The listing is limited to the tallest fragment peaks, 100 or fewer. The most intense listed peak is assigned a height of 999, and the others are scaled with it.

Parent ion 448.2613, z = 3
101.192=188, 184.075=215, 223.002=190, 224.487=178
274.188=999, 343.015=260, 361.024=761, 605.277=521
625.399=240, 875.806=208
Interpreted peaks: y2 +VR at 274.188, y5 +SED at 605.277, b7 at 625.399
Peptide: KILAAAGISEDVR
Conf.: 90%
Lower-ranked matches: none in contention
Calculated mass: 1341.7616 Da; Explained intensity: 47%; Cleavages seen: 3 of 12; Protein match: Small ribosomal subunit protein uS13 (rpsM, Q04ML3); Location: 32-44; Precursor neutral mass: 1341.762 Da; Order not fixed by the main ion series: K1-G7, S9-D11, V12-R13

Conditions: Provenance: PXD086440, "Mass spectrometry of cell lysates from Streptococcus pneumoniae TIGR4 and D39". Organisms in this study: Streptococcus pneumoniae TIGR4 and Streptococcus pneumoniae D39. Recorded for this sample: strain: D39; genotype: wild type; material: cell lysate; extract: size-exclusion fractions 4-5, >10 kDa, SDS-PAGE band. The digest was prepared with trypsin. Measured on Q Exactive HF (HCD).